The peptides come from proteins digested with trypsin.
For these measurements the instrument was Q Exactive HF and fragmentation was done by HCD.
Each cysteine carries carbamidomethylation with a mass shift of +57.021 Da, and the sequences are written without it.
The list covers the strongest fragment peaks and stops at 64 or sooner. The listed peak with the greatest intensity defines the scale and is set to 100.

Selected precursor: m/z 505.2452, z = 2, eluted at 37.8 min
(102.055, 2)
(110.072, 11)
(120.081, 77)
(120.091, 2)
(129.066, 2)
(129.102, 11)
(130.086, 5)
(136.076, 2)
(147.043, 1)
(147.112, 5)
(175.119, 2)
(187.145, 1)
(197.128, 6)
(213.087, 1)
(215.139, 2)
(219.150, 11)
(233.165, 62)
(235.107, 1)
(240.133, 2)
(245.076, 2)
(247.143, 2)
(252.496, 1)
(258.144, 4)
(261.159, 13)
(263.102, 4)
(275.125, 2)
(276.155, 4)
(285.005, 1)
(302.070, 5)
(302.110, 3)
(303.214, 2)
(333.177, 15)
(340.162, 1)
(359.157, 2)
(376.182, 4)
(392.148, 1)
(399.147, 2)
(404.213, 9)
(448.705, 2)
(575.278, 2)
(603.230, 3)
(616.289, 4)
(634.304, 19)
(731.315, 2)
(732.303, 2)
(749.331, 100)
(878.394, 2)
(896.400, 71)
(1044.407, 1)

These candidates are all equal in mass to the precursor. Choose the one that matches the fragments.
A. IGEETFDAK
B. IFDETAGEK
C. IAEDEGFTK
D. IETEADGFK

(B)
For the b and y ions, the match counts are 4 for A, 10 for B, 3 for C and 3 for D.

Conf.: confident, 99%
What each peak is: 102.055: E immonium | 120.081: F immonium | 129.066: int. AG | 129.102: y1-H2O | 130.086: y1-NH3 | 147.112: y1 | 233.165: a2 | 235.107: int. FD-CO | 245.076: int. DE | 258.144: y2-H2O | 261.159: b2 | 263.102: int. FD | 276.155: y2 | 333.177: y3 | 359.157: int. ETAG | 376.182: b3 | 392.148: int. FDE | 404.213: y4 | 448.705: y8^2 | 616.289: y6-H2O | 634.304: y6 | 731.315: y7-H2O | 732.303: y7-NH3 | 749.331: y7 | 878.394: y8-H2O | 896.400: y8